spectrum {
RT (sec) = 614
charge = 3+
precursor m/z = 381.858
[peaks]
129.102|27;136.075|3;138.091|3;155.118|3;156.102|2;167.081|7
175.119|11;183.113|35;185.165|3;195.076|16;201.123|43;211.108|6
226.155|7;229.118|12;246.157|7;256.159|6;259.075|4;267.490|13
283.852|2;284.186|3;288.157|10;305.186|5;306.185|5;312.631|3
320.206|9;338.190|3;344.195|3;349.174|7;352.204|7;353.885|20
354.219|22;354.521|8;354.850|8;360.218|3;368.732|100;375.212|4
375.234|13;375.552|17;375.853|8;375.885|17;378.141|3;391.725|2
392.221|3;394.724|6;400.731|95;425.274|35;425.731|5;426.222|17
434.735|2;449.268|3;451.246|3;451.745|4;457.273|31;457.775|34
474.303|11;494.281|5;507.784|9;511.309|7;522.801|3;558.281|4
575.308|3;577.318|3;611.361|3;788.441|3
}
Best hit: QM(ox)QEHVSLR
Posterior probability: 90%
Modifications: oxidation on M2
Formula: C46H78N16O16S
Matched intensity: 14%
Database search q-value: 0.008
Source protein: Collagen alpha-1(VI) chain (COL6A1, P12109)
Protein positions: 669-677
Taxon: Homo sapiens
Residues whose order the peaks leave open: Q1-M2, Q3-E4, S7-L8
Peaks accounted for: y1 175.12; b2-NH3 259.08; y5^2 306.19; y3 375.23; parent-H2O^3 375.85; y7-H2O^2 425.73; y7-NH3^2 426.22; y7^2 434.74; y4-NH3 457.27; y4 474.30; y5 611.36

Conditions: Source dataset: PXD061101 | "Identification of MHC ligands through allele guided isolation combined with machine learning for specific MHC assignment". Sampled organism(s): Homo sapiens. Conditions of this sample: strain: LP-1; material: cell line MHC class I immunopeptides; extract: 50% acetonitrile C18 elution. The samples were not digested with a protease. The peptide ions were fragmented by HCD; the mass spectrometer was Q Exactive.